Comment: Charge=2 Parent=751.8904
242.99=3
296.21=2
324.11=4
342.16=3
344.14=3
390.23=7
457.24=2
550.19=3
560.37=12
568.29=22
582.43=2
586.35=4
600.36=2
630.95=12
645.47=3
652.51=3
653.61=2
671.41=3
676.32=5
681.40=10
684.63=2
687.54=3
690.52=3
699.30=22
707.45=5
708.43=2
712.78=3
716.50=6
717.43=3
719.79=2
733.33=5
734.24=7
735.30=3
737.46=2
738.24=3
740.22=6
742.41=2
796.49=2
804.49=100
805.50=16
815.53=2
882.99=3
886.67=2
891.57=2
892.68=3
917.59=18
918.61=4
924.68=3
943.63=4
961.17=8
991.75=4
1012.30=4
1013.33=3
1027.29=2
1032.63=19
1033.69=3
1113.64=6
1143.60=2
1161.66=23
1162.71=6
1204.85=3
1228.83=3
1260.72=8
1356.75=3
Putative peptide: ELVEDLPFGLDQK (confident, 99%)
Molecular formula: C68H107N15O23 | Calculated monoisotopic mass: 1501.7664 Da | Mass error: -0.1 ppm | Bond coverage: 9 of 12 | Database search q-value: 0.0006 | Protein: Glycosyltransferase involved in cell wall bisynthesis (SAMN02745229_01338, A0A1M5XV33) | Organism: Butyrivibrio fibrisolvens
Peak identities:
390.23: y(3)
560.37: y(5)
568.29: b(5)-H2O
586.35: b(5)
630.95: y(11)²⁺
671.41: a(6)
681.40: b(6)-H2O
687.54: y(12)²⁺
699.30: b(6)
707.45: y(6)
708.43: y(6) iso1
796.49: b(7)
804.49: y(7)
805.50: y(7) iso1
917.59: y(8)
918.61: y(8) iso1
943.63: b(8)
1032.63: y(9)
1033.69: y(9) iso1
1113.64: b(10)
1143.60: y(10)-H2O
1161.66: y(10)
1162.71: y(10) iso1
1260.72: y(11)

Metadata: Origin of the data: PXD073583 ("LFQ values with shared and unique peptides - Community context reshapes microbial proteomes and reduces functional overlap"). Cell pellets sonicated, proteins separated by SDS-PAGE with in-gel digestion, or S-Trap plus basic pH reversed-phase fractionation for pairwise pellets; supernatants enriched with StrataClean beads then gel. C18 nanoLC, CID data-dependent MS/MS on LTQ Orbitrap, Velos Pro or Elite. Sample details: medium: YCFA medium. Digested with trypsin. Note that fragmentation was by CID. Fragments were measured at unit resolution, so match them within 0.5 m/z.